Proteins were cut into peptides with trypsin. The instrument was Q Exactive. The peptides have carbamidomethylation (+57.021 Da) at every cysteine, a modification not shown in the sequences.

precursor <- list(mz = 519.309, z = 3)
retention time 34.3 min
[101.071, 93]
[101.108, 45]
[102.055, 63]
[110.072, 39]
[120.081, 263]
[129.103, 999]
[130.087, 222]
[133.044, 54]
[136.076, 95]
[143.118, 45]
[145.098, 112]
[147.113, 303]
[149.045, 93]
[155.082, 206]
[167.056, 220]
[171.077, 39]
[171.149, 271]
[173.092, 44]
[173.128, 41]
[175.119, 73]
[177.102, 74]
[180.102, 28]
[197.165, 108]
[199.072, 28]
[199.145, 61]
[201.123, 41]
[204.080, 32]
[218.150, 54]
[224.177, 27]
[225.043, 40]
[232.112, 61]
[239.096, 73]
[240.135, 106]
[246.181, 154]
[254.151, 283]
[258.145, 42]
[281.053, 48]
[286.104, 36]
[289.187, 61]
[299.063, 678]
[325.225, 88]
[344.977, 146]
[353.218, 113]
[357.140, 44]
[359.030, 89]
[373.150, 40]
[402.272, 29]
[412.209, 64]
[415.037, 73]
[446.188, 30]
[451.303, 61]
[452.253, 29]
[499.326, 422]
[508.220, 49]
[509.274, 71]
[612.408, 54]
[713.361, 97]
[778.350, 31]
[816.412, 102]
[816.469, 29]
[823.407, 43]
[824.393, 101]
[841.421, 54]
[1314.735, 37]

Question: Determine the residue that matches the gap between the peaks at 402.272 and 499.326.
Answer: The residue mass of proline (P) is 97.053, which matches the gap of 97.054.

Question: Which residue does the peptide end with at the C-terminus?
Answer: Lysine, written K.

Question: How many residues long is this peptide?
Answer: The peptide is 15 residues long.

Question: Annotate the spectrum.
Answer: y1-H2O = 129.103, y5 = 499.326, y1 = 147.113, y1-NH3 = 130.087, y2 = 246.181, b8 = 816.412, imm(E) = 102.055, y6 = 612.408, a1 = 101.108, y3++ = 173.128, y13 = 1314.735, y4 = 402.272, b2-H2O = 224.177

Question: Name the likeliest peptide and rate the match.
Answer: KIDTSAAEKIPGVVK, probability 0.99
Likely interfering peptide: VVQGFGYAAK, charge 2, m/z 520.28; its peaks: b2 = 199.145, y2 = 218.150, y3 = 289.187, y4 = 452.253, y5 = 509.274, y7 = 713.361, y8 = 841.421